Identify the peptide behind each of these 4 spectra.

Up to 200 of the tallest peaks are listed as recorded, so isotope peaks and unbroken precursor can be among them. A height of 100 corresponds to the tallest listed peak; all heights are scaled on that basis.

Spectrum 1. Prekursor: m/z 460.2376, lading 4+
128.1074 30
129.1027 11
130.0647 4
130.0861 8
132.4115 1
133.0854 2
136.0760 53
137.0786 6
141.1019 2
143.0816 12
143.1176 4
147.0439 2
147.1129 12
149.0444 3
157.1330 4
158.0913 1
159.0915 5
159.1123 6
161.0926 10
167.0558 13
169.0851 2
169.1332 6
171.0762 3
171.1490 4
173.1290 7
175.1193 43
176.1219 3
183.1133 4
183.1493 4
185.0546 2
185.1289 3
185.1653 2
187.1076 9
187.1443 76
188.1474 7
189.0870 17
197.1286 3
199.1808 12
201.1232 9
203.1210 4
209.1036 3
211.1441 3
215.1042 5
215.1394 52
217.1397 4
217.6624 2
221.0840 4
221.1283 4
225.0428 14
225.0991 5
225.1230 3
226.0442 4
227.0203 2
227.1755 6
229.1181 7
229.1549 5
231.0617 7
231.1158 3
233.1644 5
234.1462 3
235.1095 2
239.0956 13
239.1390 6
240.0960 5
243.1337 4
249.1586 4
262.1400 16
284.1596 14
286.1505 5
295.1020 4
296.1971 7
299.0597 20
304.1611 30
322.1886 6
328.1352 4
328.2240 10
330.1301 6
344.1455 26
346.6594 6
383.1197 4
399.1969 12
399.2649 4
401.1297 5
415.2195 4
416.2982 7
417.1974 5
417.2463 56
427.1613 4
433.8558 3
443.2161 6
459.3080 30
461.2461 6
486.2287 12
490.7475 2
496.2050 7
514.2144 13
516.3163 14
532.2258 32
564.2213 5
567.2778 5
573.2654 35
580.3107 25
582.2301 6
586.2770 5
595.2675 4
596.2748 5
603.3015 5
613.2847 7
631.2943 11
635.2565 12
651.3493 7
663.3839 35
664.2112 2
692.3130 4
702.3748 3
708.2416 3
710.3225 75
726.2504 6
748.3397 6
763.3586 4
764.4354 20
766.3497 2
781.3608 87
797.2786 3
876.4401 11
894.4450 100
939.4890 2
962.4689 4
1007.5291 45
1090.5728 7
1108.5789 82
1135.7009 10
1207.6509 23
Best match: STLDDVVTLLAHSSHDK
Probability correct: 0.99
Competing matches: none close
PTMs: none | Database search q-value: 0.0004
Fragment ions:
- y1, 147.11
- y2, 262.14
- y3, 399.20
- y4, 486.23
- y5, 573.27
- y6, 710.32
- y7, 781.36
- y8, 894.45
- y9, 1007.53
- y10, 1108.58
- y11, 1207.65
- b2, 189.09
- b4, 417.20
- b5, 532.23
- b6, 631.29
- y1-H2O, 129.10
- y1-NH3, 130.09
- y6-H2O, 692.31
- y6-H2O 2+, 346.66
- y8-H2O, 876.44
- y10-H2O, 1090.57
- y13-H2O 2+, 702.37
- b2-H2O, 171.08
- b3-H2O, 284.16
- b5-H2O, 514.21
- b6-H2O, 613.28
- a2, 161.09
- a6, 603.30
- internal LA-CO, 157.13
- internal VT-CO, 173.13
- internal VT-H2O, 183.11
- internal LA, 185.13
- internal DV-CO, 187.11
- internal TL-CO, 187.14
- internal TL-H2O, 197.13
- internal LL-CO, 199.18
- internal VT, 201.12
- internal AH, 209.10
- internal DV, 215.10
- internal TL, 215.14
- internal HS, 225.10
- internal LL, 227.18
- internal LD, 229.12
- internal DD, 231.06
- internal LAH, 322.19
- internal TLL, 328.22
- internal DDV, 330.13
- internal LDD, 344.15
- internal TLLA, 399.26
- internal DVVT, 415.22
- internal SSHD, 427.16
- internal LDDV, 443.22
- internal TL-CO isotope, 188.15

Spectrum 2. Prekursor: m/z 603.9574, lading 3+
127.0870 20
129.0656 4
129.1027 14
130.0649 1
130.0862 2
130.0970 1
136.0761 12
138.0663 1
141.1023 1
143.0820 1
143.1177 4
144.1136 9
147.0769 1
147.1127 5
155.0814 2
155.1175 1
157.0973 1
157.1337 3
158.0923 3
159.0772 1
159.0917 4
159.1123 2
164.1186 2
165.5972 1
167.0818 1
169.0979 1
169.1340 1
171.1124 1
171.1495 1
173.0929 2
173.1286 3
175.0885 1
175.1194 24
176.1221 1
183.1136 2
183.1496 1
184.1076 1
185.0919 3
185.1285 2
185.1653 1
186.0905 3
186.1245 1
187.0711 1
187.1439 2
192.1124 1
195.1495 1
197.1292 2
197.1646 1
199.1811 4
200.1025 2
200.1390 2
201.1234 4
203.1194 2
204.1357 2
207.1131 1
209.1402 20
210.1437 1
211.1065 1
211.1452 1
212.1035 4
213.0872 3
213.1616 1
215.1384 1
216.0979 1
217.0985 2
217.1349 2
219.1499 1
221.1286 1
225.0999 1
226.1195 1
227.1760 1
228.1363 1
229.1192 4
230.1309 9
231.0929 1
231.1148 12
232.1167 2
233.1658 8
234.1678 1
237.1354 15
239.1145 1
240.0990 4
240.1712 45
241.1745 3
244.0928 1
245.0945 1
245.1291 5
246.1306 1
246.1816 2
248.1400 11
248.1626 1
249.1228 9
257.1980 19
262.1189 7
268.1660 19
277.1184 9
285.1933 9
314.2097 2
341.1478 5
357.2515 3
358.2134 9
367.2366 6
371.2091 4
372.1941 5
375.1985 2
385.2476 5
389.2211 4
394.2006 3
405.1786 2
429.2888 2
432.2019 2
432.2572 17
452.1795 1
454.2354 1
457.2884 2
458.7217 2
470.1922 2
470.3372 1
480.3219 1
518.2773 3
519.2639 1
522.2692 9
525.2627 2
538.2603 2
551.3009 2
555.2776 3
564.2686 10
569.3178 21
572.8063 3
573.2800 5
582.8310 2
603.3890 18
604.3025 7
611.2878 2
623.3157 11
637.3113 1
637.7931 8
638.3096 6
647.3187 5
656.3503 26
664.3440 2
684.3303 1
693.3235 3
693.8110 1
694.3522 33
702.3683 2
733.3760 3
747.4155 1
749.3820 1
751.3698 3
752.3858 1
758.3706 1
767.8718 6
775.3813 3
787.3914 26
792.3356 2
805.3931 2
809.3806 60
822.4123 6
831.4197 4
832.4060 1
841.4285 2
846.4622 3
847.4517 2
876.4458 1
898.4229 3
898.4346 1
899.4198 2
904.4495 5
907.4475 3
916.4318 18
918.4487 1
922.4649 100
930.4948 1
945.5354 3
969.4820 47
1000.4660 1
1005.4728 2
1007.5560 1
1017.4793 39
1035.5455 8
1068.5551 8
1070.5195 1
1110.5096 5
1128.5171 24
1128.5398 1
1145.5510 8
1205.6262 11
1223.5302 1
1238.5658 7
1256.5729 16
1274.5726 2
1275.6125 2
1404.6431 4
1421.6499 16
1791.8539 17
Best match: QFLFEQTEMSHGTVR
Probability correct: 0.99
Competing matches: none close
PTMs: none | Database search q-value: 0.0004
Fragment ions:
- y1, 175.12
- y4, 432.26
- y5, 569.32
- y6, 656.35
- y7, 787.39
- y7 2+, 394.20
- y8, 916.43
- y8 2+, 458.72
- y9, 1017.48
- y10, 1145.55
- y10 2+, 573.28
- y11, 1274.57
- y11 2+, 637.79
- y12, 1421.65
- y13 2+, 767.87
- b3, 389.22
- y1-NH3, 158.09
- y3-NH3, 358.21
- y5-H2O, 551.30
- y8-H2O, 898.42
- y9-NH3, 1000.47
- y10-NH3, 1128.52
- y10-H2O 2+, 564.27
- y11-H2O, 1256.57
- y12-NH3, 1404.64
- y14-H2O 2+, 832.41
- b3-H2O, 371.21
- b3-NH3, 372.19
- b4-H2O, 518.28
- b4-NH3, 519.26
- b5-H2O, 647.32
- b6-H2O, 775.38
- b8-H2O, 1005.47
- b10-H2O, 1223.53
- b14-H2O 2+, 809.38
- a2, 248.14
- internal FEQ, 405.18
- y1 isotope, 176.12
- y8-H2O isotope, 899.42

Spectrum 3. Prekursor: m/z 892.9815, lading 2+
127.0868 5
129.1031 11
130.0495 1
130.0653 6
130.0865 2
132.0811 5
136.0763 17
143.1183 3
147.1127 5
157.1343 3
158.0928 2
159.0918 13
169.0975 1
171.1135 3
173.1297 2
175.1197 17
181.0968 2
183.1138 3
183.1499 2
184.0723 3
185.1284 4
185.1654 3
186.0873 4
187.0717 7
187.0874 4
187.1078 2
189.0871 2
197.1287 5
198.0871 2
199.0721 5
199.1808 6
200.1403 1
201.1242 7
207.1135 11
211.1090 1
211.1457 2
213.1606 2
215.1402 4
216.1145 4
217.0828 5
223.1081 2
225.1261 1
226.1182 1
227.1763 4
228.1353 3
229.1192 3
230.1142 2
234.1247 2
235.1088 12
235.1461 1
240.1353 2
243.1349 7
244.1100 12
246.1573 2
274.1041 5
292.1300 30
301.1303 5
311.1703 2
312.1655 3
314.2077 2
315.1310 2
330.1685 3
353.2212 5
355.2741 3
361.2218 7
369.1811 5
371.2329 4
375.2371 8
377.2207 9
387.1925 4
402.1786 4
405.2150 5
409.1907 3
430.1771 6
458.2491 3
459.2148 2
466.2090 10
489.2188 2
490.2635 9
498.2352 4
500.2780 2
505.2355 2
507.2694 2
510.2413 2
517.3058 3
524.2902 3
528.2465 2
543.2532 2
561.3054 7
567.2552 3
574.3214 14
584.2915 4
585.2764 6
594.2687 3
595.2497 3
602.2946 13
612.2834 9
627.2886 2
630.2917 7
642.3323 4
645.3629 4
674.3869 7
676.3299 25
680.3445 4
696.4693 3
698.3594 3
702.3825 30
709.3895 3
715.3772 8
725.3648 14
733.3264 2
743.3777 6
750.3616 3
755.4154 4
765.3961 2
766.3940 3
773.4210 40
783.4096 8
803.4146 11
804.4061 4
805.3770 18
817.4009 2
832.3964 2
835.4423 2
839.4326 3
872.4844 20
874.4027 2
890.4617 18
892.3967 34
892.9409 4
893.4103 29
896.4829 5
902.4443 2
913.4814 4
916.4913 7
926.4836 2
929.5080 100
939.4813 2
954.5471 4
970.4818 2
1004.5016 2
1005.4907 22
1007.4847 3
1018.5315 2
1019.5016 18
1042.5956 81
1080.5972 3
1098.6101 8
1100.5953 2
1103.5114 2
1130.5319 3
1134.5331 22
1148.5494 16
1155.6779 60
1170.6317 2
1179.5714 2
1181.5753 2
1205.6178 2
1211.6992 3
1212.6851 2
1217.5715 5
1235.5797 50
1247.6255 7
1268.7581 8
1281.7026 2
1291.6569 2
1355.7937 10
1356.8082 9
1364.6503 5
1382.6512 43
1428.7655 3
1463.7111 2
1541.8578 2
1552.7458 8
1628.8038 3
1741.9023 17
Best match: GWGESIIIGVAGAGQEIK
Probability correct: 0.99
Competing matches: none close
PTMs: none | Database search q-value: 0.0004
Fragment ions:
- y1, 147.11
- y4, 517.31
- y5, 574.32
- y6, 645.36
- y7, 702.38
- y8, 773.42
- y9, 872.48
- y10, 929.51
- y11, 1042.60
- y12, 1155.68
- y13, 1268.76
- y14, 1355.79
- y16, 1541.86
- b2, 244.11
- b3, 301.13
- b4, 430.18
- b6, 630.29
- b7, 743.38
- b9, 913.48
- y1-H2O, 129.10
- y1-NH3, 130.09
- y3-H2O, 371.23
- y4-NH3, 500.28
- y8-H2O, 755.42
- b6-H2O, 612.28
- b7-H2O, 725.36
- a2, 216.11
- a4, 402.18
- a6, 602.29
- a7, 715.38
- internal IG-CO, 143.12
- internal GQ-CO, 158.09
- internal IG, 171.11
- internal SI-CO, 173.13
- internal SI-H2O, 183.11
- internal GQ, 186.09
- internal GE, 187.07
- internal ES-CO, 189.09
- internal ES-H2O, 199.07
- internal II-CO, 199.18
- internal SI, 201.12
- internal EI-CO, 215.14
- internal ES, 217.08
- internal EI-H2O, 225.13
- internal II, 227.18
- internal GVA, 228.14
- internal EI, 243.13
- internal GES, 274.10
- internal SII, 314.21
- internal GQE, 315.13
- internal ESI, 330.17
- internal GESI, 387.19
- imm(W), 159.09
- y14 isotope, 1356.81

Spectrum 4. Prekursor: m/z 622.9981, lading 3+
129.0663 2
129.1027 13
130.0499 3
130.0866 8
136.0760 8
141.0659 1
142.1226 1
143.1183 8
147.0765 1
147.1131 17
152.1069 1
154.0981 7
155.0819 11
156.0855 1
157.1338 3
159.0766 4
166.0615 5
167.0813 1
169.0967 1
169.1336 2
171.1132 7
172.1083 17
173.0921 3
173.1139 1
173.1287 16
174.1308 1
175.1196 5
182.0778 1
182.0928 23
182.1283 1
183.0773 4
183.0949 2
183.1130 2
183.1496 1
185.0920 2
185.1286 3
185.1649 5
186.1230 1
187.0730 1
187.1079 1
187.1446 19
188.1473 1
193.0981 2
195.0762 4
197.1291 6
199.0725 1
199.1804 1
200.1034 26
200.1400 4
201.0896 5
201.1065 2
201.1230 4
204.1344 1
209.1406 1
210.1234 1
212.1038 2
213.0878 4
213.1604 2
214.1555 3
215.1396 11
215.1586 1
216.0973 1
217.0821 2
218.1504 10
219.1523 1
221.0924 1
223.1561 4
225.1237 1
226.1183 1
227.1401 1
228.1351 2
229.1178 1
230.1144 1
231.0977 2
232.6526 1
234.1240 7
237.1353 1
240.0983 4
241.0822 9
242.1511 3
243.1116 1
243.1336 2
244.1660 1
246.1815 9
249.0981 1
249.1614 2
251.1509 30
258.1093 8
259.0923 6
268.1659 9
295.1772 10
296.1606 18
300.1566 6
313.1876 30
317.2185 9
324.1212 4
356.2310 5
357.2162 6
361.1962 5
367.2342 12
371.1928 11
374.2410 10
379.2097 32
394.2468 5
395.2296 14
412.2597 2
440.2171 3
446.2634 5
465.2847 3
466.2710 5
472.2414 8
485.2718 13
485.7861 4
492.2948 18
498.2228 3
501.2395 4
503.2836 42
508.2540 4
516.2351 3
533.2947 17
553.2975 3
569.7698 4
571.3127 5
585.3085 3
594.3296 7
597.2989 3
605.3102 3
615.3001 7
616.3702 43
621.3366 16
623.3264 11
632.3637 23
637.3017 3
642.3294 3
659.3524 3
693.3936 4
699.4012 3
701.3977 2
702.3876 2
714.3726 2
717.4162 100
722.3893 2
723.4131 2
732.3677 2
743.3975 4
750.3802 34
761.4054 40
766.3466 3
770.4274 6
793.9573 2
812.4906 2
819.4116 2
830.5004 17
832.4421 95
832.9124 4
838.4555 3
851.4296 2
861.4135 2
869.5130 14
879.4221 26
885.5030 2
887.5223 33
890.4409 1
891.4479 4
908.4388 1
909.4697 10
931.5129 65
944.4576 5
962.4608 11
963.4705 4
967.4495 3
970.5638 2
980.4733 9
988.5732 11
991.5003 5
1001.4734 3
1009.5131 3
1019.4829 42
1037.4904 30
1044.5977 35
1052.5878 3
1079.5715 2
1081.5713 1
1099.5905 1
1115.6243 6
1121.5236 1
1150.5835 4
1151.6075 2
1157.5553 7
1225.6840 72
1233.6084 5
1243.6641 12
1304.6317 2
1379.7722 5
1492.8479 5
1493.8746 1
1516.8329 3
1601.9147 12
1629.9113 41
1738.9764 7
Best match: LHQIEEETGLTIEQVK
Probability correct: 0.99
Competing matches: none close
PTMs: none | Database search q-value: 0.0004 | Protein: RNA polymerase sigma factor RpoD (rpoD, A0ABD0BMB7) | Position in protein: 345-360
Fragment ions:
- y1, 147.11
- y2, 246.18
- y3, 374.24
- y4, 503.28
- y5, 616.37
- y6, 717.42
- y7, 830.50
- y8, 887.52
- y9, 988.57
- y15 3+, 585.31
- b2, 251.15
- b3, 379.21
- b4, 492.29
- b5, 621.34
- b6, 750.38
- b7, 879.42
- b7 2+, 440.22
- b8, 980.47
- b9, 1037.49
- b10, 1150.58
- y1-H2O, 129.10
- y1-NH3, 130.09
- y3-H2O, 356.23
- y3-NH3, 357.22
- y4-H2O, 485.27
- y6-H2O, 699.40
- y7-H2O, 812.49
- y8-H2O, 869.51
- y9-H2O, 970.56
- y9-H2O 2+, 485.79
- b3-H2O, 361.20
- b6-H2O, 732.37
- b7-H2O, 861.41
- b8-H2O, 962.46
- b9-H2O, 1019.48
- b11-H2O, 1233.61
- a2, 223.16
- a6, 722.39
- a7, 851.43
- internal QIE, 371.19
- internal TIEQ, 472.24
- internal HQIE, 508.25
- b8-H2O isotope, 963.47

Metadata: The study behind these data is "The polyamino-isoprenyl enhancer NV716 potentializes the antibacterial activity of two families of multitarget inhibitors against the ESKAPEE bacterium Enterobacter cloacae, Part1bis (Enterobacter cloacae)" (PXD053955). The analysed material came from Enterobacter cloacae. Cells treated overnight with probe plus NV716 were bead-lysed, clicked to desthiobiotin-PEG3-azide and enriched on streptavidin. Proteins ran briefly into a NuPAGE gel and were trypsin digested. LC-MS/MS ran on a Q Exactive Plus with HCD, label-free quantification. enzyme=trypsin. Acquisition instrument: Q Exactive Plus. The software merged each recognised isotope cluster into one peak at charge 1.